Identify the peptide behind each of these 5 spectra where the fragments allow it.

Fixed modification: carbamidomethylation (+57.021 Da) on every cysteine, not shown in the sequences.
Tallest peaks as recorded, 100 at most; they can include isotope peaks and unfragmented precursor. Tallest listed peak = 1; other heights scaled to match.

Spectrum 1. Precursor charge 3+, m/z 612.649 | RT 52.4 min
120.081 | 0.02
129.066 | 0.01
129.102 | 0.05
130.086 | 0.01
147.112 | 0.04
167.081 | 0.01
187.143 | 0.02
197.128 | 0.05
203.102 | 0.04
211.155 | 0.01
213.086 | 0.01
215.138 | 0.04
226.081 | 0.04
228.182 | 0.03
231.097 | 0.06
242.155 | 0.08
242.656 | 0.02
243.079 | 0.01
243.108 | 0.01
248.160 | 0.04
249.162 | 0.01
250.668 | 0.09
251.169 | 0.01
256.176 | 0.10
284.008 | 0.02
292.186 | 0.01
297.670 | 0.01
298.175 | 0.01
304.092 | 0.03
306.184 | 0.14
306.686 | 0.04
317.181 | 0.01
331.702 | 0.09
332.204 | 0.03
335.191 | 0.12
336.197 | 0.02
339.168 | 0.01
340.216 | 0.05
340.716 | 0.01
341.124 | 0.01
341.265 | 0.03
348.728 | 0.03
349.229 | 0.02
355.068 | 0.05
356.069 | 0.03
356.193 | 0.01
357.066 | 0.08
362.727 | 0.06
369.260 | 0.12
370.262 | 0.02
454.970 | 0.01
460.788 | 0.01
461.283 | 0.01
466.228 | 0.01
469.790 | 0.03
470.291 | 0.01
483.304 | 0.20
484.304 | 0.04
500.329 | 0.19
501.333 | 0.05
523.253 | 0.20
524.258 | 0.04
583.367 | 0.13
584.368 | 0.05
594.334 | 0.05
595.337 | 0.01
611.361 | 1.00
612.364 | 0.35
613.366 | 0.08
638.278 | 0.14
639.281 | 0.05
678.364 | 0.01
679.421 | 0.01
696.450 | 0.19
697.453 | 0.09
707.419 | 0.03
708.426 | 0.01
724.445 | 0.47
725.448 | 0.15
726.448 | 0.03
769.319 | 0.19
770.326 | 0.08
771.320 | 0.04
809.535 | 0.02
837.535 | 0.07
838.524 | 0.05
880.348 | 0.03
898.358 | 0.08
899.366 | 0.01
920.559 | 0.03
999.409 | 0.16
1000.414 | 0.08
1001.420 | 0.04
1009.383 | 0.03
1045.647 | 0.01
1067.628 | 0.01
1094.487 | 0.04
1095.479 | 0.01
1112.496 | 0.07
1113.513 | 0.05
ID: RVINQILTEMDGMSTK
Confidence: 99%
Lower-ranked matches: none close
What each peak is: 129.102 y1-H2O+, 130.086 y1-NH3+, 147.112 y1+, 187.143 int LT-CO, 197.128 int LT-H2O, 203.102 int TE-CO, 213.086 int TE-H2O, 215.138 int LT, 228.182 a2+, 231.097 int TE, 242.155 b4++, 242.656 b4++ isotope, 243.108 int NQ, 248.160 y2+, 249.162 y2+ isotope, 256.176 b2+, 297.670 b5-NH3++, 298.175 b5-NH3++ isotope, 306.184 b5++, 306.686 b5++ isotope, 317.181 y3-H2O+, 335.191 y3+, 336.197 y3+ isotope, 341.265 a3+, 356.193 int INQ, 362.727 b6++, 369.260 b3+, 370.262 b3+ isotope, 460.788 b8-H2O++, 461.283 b8-NH3++, 466.228 y4+, 469.790 b8++, 470.291 b8++ isotope, 483.304 b4+, 484.304 b4+ isotope, 523.253 y5+, 524.258 y5+ isotope, 594.334 b5-NH3+, 595.337 b5-NH3+ isotope, 638.278 y6+, 639.281 y6+ isotope, 696.450 a6+, 697.453 a6+ isotope, 707.419 b6-NH3+, 708.426 b6-NH3+ isotope, 724.445 b6+, 725.448 b6+ isotope, 726.448 b6+ 2nd isotope, 769.319 y7+, 770.326 y7+ isotope, 809.535 a7+, 837.535 b7+, 880.348 y8-H2O+, 898.358 y8+, 899.366 y8+ isotope, 920.559 b8-H2O+, 999.409 y9+, 1000.414 y9+ isotope, 1001.420 y9+ 2nd isotope, 1094.487 y10-H2O+, 1112.496 y10+

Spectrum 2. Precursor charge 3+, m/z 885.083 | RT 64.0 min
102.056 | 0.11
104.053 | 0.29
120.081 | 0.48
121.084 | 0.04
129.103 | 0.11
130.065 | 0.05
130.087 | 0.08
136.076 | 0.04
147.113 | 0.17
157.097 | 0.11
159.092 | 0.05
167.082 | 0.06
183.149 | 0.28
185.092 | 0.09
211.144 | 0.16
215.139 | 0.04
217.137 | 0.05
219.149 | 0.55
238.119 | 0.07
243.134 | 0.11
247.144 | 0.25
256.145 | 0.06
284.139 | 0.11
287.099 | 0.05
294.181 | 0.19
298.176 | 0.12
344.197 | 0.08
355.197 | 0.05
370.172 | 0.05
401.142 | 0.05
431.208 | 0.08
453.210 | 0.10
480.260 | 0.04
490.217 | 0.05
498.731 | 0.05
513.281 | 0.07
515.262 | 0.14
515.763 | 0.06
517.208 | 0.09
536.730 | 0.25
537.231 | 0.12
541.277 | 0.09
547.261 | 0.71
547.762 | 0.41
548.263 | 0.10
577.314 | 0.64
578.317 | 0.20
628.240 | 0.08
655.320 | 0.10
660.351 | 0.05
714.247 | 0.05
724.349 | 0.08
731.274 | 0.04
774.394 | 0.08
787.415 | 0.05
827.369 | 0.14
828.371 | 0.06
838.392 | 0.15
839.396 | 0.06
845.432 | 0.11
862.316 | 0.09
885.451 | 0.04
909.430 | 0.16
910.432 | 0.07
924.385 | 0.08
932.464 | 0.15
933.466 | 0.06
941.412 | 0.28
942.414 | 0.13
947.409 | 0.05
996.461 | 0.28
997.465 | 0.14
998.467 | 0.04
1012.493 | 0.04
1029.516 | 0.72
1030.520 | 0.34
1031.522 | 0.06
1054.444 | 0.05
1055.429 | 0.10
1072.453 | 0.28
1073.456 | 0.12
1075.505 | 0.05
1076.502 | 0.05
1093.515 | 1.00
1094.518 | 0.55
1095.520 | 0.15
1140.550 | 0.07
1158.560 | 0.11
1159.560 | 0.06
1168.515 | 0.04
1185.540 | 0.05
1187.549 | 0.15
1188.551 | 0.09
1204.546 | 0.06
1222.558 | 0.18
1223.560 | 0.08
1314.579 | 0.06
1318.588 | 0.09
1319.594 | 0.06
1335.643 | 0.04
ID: FVPISGWNGDNMLEPSANM(+15.99)PWFK
Confidence: 99%
Lower-ranked matches: none close
What each peak is: 102.056 immonium E, 104.053 immonium M, 120.081 immonium F, 121.084 immonium F isotope, 129.103 y1-H2O+, 130.087 y1-NH3+, 147.113 y1+, 157.097 int PS-CO, 159.092 immonium W, 167.082 int PS-H2O, 183.149 int PI-CO, 185.092 int PS, 211.144 int PI, 215.139 int LE-CO, 219.149 a2+, 243.134 int LE, 247.144 b2+, 256.145 int PW-CO, 284.139 int PW, 287.099 int NGD, 294.181 y2+, 298.176 int PIS, 344.197 b3+, 355.197 int PISG, 370.172 int PSAN, 401.142 int NGDN, 431.208 int PWF, 480.260 y3+, 490.217 y8-NH3++, 498.731 y8++, 515.262 y9-CH4SO++, 515.763 y9-CH4SO++ isotope, 517.208 int PSANM(+15.99), 541.277 int PISGW, 547.261 y9++, 547.762 y9++ isotope, 548.263 y9++ 2nd isotope, 577.314 y4+, 578.317 y4+ isotope, 655.320 int PISGWN, 660.351 y5-CH4SO+, 724.349 y5+, 774.394 y6-CH4SO+, 787.415 b7+, 838.392 y6+, 839.396 y6+ isotope, 845.432 y7-CH4SO+, 909.430 y7+, 910.432 y7+ isotope, 932.464 y8-CH4SO+, 933.466 y8-CH4SO+ isotope, 996.461 y8+, 997.465 y8+ isotope, 998.467 y8+ 2nd isotope, 1029.516 y9-CH4SO+, 1030.520 y9-CH4SO+ isotope, 1031.522 y9-CH4SO+ 2nd isotope, 1075.505 y9-H2O+, 1076.502 y9-H2O+ isotope, 1093.515 y9+, 1094.518 y9+ isotope, 1095.520 y9+ 2nd isotope, 1158.560 y10-CH4SO+, 1159.560 a11+, 1187.549 b11+, 1188.551 b11+ isotope, 1204.546 y10-H2O+, 1222.558 y10+, 1223.560 y10+ isotope, 1318.588 b12+, 1319.594 b12+ isotope, 1335.643 y11+

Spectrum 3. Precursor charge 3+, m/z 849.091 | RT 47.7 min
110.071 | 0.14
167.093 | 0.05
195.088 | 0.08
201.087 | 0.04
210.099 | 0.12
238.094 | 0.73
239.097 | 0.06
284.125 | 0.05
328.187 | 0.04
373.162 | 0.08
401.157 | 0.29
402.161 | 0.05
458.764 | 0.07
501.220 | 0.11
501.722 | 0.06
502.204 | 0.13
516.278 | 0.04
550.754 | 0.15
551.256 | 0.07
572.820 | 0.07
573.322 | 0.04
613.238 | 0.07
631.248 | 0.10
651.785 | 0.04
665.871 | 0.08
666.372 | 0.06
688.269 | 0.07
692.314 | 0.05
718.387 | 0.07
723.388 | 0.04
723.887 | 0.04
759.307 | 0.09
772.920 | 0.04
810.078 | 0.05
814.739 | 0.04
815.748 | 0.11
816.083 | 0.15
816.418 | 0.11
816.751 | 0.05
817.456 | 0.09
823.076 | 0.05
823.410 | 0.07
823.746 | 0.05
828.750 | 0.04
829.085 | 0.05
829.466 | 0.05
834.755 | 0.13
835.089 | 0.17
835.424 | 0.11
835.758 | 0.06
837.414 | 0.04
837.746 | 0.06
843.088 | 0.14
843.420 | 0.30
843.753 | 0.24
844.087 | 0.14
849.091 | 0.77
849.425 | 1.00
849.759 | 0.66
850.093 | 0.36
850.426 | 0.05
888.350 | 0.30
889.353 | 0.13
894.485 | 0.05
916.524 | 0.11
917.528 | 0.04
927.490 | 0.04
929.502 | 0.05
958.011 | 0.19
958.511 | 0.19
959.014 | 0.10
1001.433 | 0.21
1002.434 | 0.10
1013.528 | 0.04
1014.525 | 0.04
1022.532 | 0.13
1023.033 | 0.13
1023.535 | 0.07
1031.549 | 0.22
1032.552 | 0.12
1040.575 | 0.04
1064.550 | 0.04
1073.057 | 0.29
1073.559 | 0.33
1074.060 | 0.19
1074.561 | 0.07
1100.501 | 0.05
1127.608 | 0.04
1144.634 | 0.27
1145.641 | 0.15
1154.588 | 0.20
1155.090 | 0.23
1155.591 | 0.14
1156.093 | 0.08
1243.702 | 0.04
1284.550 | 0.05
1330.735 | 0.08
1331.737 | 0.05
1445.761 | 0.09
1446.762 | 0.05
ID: (+42.01)-GHYTEGAELVDSVLDVVRKEAES
Confidence: 60%
Lower-ranked matches: none close
What each peak is: 110.071 immonium H, 843.088 precursor-H2O+++, 843.420 precursor-NH3+++, 843.753 precursor-NH3+++ isotope, 844.087 precursor-NH3+++ 2nd isotope, 849.091 precursor+++, 849.425 precursor+++ isotope, 849.759 precursor+++ 2nd isotope, 850.093 precursor+++ 3rd isotope, 894.485 y16++, 1014.525 y9-H2O+, 1064.550 y20-H2O++, 1127.608 y10-H2O+

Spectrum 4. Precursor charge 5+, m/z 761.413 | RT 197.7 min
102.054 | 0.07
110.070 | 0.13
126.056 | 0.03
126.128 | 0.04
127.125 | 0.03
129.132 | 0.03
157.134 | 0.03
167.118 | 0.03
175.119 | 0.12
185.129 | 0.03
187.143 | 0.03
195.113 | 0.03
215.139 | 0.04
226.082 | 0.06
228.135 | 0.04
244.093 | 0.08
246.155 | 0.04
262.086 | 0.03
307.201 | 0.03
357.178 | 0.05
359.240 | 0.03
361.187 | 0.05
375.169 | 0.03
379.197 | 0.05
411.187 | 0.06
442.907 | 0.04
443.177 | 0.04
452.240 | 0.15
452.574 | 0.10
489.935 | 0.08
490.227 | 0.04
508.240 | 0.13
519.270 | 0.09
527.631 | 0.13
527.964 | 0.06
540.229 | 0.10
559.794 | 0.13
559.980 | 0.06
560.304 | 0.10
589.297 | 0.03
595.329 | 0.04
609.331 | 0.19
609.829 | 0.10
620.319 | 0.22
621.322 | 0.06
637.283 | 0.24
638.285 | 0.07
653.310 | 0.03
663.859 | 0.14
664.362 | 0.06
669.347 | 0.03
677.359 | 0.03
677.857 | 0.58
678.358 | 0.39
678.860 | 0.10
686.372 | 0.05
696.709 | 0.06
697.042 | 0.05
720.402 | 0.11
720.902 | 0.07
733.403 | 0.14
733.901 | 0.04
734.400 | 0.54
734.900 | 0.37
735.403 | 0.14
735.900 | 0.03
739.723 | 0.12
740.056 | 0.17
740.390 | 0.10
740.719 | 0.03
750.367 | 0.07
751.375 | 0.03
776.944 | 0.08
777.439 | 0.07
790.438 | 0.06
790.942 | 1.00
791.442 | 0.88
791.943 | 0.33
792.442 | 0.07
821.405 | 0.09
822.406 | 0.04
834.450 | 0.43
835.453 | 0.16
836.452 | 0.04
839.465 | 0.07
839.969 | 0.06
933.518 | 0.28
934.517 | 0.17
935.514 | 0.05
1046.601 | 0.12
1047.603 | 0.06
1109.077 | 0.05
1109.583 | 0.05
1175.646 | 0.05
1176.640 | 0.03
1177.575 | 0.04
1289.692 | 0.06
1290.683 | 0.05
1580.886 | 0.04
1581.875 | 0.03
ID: TKSGNTFRPEVHLLPPPSEELALNELVTLTCLAR
Confidence: 99%
Lower-ranked matches: none close
What each peak is: 110.070 immonium H, 157.134 int LA-CO, 167.118 int PP-CO, 175.119 y1+, 185.129 int LA, 187.143 int TL-CO, 195.113 int PP, 215.139 int TL, 226.082 int NE-H2O, 228.135 int LN, 244.093 int NE, 246.155 y2+, 262.086 int TC, 357.178 b4-NH3+, 359.240 y3+, 379.197 int PPPS, 452.240 b12+++, 452.574 b12+++ isotope, 489.935 b13+++, 508.240 int PPPSE, 519.270 y4+, 527.631 b14+++, 527.964 b14+++ isotope, 559.794 b10++, 559.980 b15+++, 589.297 b6+, 609.331 b11++, 609.829 b11++ isotope, 620.319 y5+, 621.322 y5+ isotope, 637.283 int PPPSEE, 638.285 int PPPSEE isotope, 669.347 b12-NH3++, 677.857 b12++, 678.358 b12++ isotope, 678.860 b12++ 2nd isotope, 696.709 b19+++, 697.042 b19+++ isotope, 733.403 y6+, 734.400 b13++, 734.900 b13++ isotope, 735.403 b13++ 2nd isotope, 735.900 b13++ 3rd isotope, 739.723 b20+++, 740.056 b20+++ isotope, 740.390 b20+++ 2nd isotope, 740.719 b20+++ 3rd isotope, 790.942 b14++, 791.442 b14++ isotope, 791.943 b14++ 2nd isotope, 792.442 b14++ 3rd isotope, 834.450 y7+, 835.453 y7+ isotope, 836.452 y7+ 2nd isotope, 839.465 b15++, 839.969 b15++ isotope, 933.518 y8+, 934.517 y8+ isotope, 935.514 y8+ 2nd isotope, 1046.601 y9+, 1047.603 y9+ isotope, 1109.077 b20++, 1109.583 b20++ isotope, 1175.646 y10+, 1176.640 y10+ isotope, 1289.692 y11+, 1580.886 b14+

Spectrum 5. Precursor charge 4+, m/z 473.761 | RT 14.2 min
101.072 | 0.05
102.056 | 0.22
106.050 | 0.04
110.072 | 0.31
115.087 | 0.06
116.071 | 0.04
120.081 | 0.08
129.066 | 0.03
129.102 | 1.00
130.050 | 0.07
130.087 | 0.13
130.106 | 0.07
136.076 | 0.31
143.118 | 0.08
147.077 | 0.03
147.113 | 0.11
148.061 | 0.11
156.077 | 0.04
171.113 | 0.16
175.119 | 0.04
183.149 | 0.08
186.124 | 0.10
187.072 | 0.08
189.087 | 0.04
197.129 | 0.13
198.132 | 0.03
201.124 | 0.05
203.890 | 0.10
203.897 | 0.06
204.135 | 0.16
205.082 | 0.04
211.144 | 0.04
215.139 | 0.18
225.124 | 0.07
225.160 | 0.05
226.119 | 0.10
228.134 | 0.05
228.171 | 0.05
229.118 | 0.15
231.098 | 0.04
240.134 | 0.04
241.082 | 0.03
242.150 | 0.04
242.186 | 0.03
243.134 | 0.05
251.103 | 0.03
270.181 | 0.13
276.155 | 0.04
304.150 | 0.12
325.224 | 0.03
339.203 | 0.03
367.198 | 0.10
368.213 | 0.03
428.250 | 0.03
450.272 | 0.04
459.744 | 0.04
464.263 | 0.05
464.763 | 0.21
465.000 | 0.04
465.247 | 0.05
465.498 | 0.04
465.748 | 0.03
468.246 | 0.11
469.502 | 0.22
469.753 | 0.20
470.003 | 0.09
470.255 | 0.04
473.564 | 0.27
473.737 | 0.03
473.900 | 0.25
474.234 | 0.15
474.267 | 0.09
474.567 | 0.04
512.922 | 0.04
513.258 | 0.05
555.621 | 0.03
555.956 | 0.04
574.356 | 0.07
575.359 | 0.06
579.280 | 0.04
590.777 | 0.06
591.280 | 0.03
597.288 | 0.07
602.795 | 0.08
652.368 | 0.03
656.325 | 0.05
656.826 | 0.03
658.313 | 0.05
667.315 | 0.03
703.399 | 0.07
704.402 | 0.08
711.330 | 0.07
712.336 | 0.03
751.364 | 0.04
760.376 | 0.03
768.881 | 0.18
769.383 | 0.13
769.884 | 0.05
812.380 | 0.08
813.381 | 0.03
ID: KVKPQLEEKTNETYGK
Confidence: 99%
Lower-ranked matches: none close
What each peak is: 101.072 immonium Q, 102.056 immonium E, 129.102 y1-H2O+, 130.087 y1-NH3+, 130.106 y1-H2O+ isotope, 136.076 immonium Y, 147.113 y1+, 186.124 y2-H2O+, 204.135 y2+, 211.144 b2-NH3+, 228.171 b2+, 325.224 int VKP, 339.203 int PQL, 367.198 y3+, 468.246 y4+, 469.502 precursor-NH3++++, 469.753 precursor-NH3++++ isotope, 470.003 precursor-NH3++++ 2nd isotope, 470.255 precursor-NH3++++ 3rd isotope, 512.922 y13+++, 513.258 y13+++ isotope, 555.621 y14+++, 555.956 y14+++ isotope, 579.280 y5-H2O+, 590.777 y10-H2O++, 591.280 y10-H2O++ isotope, 597.288 y5+, 656.325 y11++, 656.826 y11++ isotope, 711.330 y6+, 712.336 y6+ isotope, 768.881 y13++, 769.383 y13++ isotope, 769.884 y13++ 2nd isotope, 812.380 y7+, 813.381 y7+ isotope

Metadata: The sample is from Homo sapiens. The method of fragmentation was HCD.